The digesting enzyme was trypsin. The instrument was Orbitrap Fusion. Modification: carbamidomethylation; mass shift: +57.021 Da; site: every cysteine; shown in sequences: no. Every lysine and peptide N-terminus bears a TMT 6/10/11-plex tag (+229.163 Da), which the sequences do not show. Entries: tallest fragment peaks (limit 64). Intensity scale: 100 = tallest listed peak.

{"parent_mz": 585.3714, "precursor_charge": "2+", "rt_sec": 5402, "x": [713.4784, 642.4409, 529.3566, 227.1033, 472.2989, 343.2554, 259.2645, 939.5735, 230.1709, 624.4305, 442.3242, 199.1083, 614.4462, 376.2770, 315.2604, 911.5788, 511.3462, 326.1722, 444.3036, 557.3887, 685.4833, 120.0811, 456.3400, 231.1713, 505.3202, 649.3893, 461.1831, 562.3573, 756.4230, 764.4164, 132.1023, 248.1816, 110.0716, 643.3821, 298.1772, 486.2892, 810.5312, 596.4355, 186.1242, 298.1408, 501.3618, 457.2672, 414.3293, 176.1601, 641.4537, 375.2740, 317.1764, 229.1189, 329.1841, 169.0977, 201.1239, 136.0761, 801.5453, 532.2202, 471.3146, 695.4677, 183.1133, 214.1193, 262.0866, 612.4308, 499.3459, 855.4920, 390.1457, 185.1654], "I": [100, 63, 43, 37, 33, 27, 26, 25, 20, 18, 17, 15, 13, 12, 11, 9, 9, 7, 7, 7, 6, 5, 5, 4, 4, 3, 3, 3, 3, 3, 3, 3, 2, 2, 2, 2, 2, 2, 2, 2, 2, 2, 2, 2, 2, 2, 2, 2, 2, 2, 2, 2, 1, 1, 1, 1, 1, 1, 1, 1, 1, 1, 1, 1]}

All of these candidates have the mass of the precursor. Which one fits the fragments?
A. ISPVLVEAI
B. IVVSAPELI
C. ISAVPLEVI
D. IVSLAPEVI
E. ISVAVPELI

D, which is IVSLAPEVI.

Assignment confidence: 99%
Fragment matches: b(5) at 713.4784 | b(4) at 642.4409 | b(3) at 529.3566 | int. PE at 227.1033 | b(1) at 343.2554 | b(7) at 939.5735 | whole tag at 230.1709 | b(4)-H2O at 624.4305 | b(2) at 442.3242 | int. PE-CO at 199.1083 | a(4) at 614.4462 | a(1) at 315.2604 | a(7) at 911.5788 | b(3)-H2O at 511.3462 | int. PEV at 326.1722 | a(5) at 685.4833 | y(2) at 231.1713 | y(1) at 132.1023 | b(6) at 810.5312 | int. APE at 298.1408 | a(3) at 501.3618 | y(4) at 457.2672 | a(2) at 414.3293 | int. EV at 229.1189 | int. AP at 169.0977 | int. SL at 201.1239 | b(5)-H2O at 695.4677 | int. SL-H2O at 183.1133